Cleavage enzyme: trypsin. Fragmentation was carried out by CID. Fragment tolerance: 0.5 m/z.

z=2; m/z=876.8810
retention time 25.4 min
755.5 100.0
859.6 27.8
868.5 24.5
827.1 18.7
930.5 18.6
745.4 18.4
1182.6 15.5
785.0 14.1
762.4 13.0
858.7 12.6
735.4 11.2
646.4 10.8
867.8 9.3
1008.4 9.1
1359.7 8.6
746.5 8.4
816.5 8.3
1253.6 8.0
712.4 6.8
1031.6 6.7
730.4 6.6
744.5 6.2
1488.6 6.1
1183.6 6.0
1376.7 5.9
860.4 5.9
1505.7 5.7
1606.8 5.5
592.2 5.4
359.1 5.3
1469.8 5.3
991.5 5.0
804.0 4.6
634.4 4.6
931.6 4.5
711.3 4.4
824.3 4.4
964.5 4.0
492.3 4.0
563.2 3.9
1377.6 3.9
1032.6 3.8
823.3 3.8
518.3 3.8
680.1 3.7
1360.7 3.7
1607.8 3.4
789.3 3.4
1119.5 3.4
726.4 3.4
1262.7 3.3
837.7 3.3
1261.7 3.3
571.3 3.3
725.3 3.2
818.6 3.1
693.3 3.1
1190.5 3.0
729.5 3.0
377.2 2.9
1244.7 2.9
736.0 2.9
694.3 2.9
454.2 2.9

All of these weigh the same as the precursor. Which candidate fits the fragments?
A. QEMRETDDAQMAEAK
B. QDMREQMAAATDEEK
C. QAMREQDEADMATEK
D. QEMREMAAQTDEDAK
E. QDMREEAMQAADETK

Answer: E
Counting the matched b and y ions gives 2 for A, 3 for B, 7 for C, 3 for D and 17 for E.

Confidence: 0.99
Explained peaks: 359.1 y3-H2O, 377.2 y3, 492.3 y4, 563.2 y5, 634.4 y6, 745.4 y7-NH3, 746.5 y7-NH3 M+1, 755.5 y13^2, 762.4 y7, 789.3 b6, 867.8 p-H2O^2, 964.5 y9, 991.5 b8, 1119.5 b9, 1190.5 b10, 1244.7 b11-NH3, 1261.7 b11, 1359.7 b12-NH3, 1376.7 b12, 1377.6 b12 M+1, 1488.6 b13-NH3, 1505.7 b13